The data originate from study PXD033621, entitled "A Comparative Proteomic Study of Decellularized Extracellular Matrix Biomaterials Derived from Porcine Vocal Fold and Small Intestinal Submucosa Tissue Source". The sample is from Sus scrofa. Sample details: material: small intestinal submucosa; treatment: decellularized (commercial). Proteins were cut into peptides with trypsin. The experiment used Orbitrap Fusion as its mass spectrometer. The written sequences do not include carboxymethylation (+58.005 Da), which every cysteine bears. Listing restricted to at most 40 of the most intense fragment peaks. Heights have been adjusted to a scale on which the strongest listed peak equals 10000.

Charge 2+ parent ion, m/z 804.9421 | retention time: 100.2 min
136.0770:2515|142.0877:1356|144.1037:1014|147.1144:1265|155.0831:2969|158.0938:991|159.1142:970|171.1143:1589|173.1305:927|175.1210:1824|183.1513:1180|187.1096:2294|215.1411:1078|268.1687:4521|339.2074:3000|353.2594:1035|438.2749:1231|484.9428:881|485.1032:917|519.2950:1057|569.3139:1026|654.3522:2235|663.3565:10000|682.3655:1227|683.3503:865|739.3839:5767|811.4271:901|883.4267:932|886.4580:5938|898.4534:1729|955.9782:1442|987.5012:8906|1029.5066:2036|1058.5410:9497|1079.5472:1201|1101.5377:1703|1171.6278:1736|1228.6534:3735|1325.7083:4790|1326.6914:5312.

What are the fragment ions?
175.1210 is y1 | 519.2950 is y5 | 682.3655 is y6 | 739.3839 is y7 | 886.4580 is y8 | 987.5012 is y9 | 1058.5410 is y10 | 1171.6278 is y11 | 1228.6534 is y12 | 1325.7083 is y13 | 663.3565 is y13^2 | 171.1143 is b2 | 438.2749 is b5 | 158.0938 is y1-NH3 | 654.3522 is y13-H2O^2 | 155.0831 is int(PG) | 268.1687 is int(GLP) | 339.2074 is int(PGLA) | 136.0770 is imm. Y

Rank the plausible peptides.
LGLPGLATFGYSLSGR
Assignment confidence: 99%
Other candidates: none

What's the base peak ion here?
mz=663.3565; ion=y13^2; description=the last 13 residues (PGLATFGYSLSGR), charge 2+

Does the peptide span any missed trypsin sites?
Zero.

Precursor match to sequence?
Calculation gives m/z 804.9408, hence an error of +1.6 ppm.

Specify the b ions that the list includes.
b2 and b5.